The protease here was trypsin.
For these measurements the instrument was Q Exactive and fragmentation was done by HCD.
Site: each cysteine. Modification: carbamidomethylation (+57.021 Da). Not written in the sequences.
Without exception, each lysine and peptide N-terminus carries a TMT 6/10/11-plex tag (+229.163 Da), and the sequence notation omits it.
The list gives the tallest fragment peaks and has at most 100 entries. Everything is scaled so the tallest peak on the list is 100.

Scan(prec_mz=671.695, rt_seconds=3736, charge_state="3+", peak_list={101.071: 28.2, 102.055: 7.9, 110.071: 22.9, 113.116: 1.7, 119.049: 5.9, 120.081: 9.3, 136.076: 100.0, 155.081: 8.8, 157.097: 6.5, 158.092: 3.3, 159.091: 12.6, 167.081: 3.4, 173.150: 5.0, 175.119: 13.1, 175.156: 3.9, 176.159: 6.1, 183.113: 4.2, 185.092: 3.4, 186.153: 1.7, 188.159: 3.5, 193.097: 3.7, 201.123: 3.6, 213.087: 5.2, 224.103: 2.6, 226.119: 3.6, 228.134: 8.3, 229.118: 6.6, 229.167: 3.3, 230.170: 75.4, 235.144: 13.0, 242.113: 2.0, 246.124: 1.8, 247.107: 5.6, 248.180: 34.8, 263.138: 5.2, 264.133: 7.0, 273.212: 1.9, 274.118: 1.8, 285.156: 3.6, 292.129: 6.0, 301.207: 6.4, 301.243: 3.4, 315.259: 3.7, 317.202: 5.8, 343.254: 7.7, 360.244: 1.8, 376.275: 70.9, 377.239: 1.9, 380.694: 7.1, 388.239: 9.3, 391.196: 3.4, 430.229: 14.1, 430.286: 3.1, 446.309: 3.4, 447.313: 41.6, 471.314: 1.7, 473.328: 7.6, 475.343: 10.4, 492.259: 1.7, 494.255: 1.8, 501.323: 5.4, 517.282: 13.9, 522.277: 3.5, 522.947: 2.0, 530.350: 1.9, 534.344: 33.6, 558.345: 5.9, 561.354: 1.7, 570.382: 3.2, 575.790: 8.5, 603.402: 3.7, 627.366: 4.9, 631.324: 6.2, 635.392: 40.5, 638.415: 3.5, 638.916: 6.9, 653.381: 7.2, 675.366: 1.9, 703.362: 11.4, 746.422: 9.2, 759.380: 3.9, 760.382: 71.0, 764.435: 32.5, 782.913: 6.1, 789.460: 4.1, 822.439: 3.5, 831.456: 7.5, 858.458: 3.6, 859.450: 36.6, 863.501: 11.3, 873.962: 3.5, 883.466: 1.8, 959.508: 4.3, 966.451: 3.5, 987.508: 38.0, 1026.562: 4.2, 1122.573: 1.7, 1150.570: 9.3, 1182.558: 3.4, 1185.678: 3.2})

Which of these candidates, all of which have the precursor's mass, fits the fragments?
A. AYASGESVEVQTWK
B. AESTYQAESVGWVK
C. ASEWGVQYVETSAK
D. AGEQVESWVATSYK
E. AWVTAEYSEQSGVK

Candidate C, ASEWGVQYVETSAK.

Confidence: confident, 99%
Marked peaks: 101.071 -> imm Q; 102.055 -> imm E; 136.076 -> imm Y; 157.097 -> internal GV; 159.091 -> imm W; 201.123 -> internal VE-CO; 228.134 -> internal VQ; 229.118 -> internal VE; 230.170 -> intact tag; 235.144 -> internal YV-CO; 263.138 -> internal YV; 264.133 -> internal QY-CO; 273.212 -> a1+; 285.156 -> internal GVQ; 292.129 -> internal QY; 301.207 -> b1+; 360.244 -> a2+; 376.275 -> y1+; 388.239 -> b2+; 391.196 -> internal VQY; 430.286 -> y2-NH3+; 447.313 -> y2+; 517.282 -> b3+; 534.344 -> y3+; 635.392 -> y4+; 675.366 -> a4+; 703.362 -> b4+; 746.422 -> y5-H2O+; 760.382 -> b5+; 764.435 -> y5+; 831.456 -> a6+; 859.450 -> b6+; 863.501 -> y6+; 959.508 -> a7+; 987.508 -> b7+; 1026.562 -> y7+; 1122.573 -> a8+; 1150.570 -> b8+